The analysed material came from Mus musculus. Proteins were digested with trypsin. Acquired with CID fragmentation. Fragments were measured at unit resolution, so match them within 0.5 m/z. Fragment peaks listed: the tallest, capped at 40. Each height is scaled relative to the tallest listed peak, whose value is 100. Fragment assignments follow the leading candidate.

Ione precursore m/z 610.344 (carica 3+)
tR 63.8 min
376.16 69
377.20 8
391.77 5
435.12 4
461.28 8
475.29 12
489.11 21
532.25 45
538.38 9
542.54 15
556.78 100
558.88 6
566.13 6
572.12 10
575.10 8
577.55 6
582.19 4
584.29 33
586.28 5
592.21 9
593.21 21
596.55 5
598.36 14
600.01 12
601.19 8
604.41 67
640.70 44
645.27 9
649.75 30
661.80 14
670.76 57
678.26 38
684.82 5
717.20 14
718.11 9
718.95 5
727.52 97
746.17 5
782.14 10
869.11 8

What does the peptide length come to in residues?
12 residues.

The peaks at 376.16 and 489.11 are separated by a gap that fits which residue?
The spacing comes out at 112.95. That corresponds to leucine or isoleucine (L/I), residue mass 113.08.

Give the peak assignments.
376.16: y1 +K[+229.1629] | 489.11: y2 +L | 717.20: y4 +LD | 572.12: b3 +[+229.1629]-NNN | 782.14: b5 +PL | 869.11: b6 +S | 435.12: b6^2+ | 556.78: b8^2+ +NE | 670.76: b10^2+ +LD | 727.52: b11^2+ +L | 586.28: y3-H2O | 661.80: b10-H2O^2+ | 377.20: y1 13C

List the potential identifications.
1. [+229.1629]-NNNPLSNELDLK[+229.1629] [99%]

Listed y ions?
y1, y2 and y4.

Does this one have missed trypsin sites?
Missed cleavages: none.

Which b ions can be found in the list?
b3, b5, b6, b8, b10 and b11.

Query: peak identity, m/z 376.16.
The signal at m/z 376.16 is annotated y1: the last residue (K), charge 1+.